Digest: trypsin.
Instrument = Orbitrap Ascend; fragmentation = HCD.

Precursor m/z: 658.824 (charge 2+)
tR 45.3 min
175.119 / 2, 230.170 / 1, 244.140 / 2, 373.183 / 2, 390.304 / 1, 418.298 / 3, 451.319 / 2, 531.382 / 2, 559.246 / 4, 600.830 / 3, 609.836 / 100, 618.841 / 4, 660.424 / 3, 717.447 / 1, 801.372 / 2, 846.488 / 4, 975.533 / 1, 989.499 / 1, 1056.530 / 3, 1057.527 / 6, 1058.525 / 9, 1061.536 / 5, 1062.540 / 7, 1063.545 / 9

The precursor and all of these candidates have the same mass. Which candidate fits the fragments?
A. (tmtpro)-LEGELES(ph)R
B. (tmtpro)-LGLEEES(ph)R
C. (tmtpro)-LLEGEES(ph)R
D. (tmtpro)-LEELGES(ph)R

Answer: C
b and y ions with a match: 4 for A, 5 for B, 7 for C and 4 for D.

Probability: 99%
Matched peaks: y1 175.119; b1 418.298; b2 531.382; b3 660.424; b4 717.447; b5 846.488; b6 975.533; y2-98 244.140; y3-98 373.183; y5-98 559.246; y7-98 801.372; a1 390.304; parent-98(2+) 609.836